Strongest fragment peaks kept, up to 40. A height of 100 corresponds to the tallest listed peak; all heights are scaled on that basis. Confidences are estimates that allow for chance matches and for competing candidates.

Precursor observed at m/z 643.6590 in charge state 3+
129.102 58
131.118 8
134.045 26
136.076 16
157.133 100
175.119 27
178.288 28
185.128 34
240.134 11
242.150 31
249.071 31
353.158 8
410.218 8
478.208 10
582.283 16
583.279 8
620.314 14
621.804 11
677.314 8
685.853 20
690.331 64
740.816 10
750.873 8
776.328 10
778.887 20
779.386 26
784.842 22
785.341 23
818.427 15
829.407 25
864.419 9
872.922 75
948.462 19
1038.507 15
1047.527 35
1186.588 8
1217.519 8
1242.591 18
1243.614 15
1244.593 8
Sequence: ALSTGEKGFGYKGSSFHR
Reliability: 0.99
Mods: none
Molecular formula: C86H129N25O26
Calculated mass: 1927.9541 Da
Explained intensity: 53%
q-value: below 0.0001
Neutral mass: 1927.955 Da
Residues whose order the peaks leave open: A1-L2, G5-E6, G8-F9, G10-Y11, G13-H17
Peak assignments:
136.076 immonium Y
157.133 a2
175.119 y1
185.128 b2
582.283 y16^3
621.804 y11^2
685.853 y12^2
690.331 y6
778.887 y14^2
779.386 y14^2 13C
818.427 y7
829.407 y15^2
872.922 y16^2
1038.507 y9
1242.591 y11

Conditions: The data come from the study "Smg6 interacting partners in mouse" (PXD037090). The sample originates from Mus musculus. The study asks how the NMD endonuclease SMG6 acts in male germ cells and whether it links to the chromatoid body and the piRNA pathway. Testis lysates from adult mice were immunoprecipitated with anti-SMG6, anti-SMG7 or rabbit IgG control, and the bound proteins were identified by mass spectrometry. Sample conditions: material: chromatoid body from testis; genotype: Smg6 germ-cell conditional knockout (Ngn3-Cre); extract: DDX4 immunoprecipitation (chromatoid body isolation). Proteins were digested with trypsin. Setup: LTQ Orbitrap Elite, HCD.